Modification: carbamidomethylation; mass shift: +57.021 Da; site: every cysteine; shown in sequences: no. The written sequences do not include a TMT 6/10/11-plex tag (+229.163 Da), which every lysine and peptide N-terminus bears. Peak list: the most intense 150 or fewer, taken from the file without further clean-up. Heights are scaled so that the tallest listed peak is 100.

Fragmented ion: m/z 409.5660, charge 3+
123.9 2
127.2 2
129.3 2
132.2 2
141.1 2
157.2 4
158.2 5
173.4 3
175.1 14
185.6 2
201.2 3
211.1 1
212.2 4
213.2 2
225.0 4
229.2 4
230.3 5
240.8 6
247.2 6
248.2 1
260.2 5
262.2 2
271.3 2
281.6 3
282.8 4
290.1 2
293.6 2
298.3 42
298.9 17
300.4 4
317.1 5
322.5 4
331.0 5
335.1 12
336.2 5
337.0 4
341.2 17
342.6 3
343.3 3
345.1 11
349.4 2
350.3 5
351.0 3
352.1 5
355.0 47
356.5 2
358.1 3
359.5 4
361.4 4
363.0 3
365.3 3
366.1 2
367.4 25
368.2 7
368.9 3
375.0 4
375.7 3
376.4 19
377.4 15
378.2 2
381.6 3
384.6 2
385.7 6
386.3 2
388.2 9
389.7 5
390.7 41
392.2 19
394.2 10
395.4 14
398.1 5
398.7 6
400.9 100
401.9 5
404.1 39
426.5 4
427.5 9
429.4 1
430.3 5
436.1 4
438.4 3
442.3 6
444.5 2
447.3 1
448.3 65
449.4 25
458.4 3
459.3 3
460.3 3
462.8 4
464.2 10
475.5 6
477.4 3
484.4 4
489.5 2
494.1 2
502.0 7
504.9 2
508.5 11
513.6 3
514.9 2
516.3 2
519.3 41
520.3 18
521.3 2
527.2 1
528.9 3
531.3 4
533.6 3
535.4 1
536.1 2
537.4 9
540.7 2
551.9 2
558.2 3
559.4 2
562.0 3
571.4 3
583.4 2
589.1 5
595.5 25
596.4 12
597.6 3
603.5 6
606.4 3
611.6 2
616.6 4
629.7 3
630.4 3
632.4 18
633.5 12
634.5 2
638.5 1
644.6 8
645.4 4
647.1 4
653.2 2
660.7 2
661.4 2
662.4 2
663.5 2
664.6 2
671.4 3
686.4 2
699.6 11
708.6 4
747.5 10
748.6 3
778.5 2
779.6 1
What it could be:
- HLDLALCR [0.99]
Elemental formula: C50[13C]4H92N15[15N]O14S
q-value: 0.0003
Source protein: Lamina-associated polypeptide 2, isoforms alpha/zeta (Tmpo, Q61033)
Position in protein: 563-570
Observed mass: 1225.676 Da
Fragment annotation:
| m/z | ion |
|---|---|
| 175.1 | y1 |
| 298.3 | b3^2 |
| 335.1 | y2 |
| 355.0 | b4^2 |
| 367.4 | b1 |
| 390.7 | b5^2 |
| 448.3 | y3 |
| 449.4 | y3 13C |
| 519.3 | y4 |
| 520.3 | y4 13C |
| 595.5 | b3 |
| 596.4 | b3 13C |
| 632.4 | y5 |
| 747.5 | y6 |
| 748.6 | y6 13C |

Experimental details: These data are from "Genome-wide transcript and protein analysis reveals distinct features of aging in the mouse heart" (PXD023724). This one is from Mus musculus. Sample conditions: strain: Diversity Outbred; material: heart; mixed in run: 10 mice of ages 6, 12 and 18 months, both sexes. enzyme=trypsin. The fragmentation method was CID, and the measurements were made on Orbitrap Fusion. MS2 resolution: low (0.5 m/z tolerance).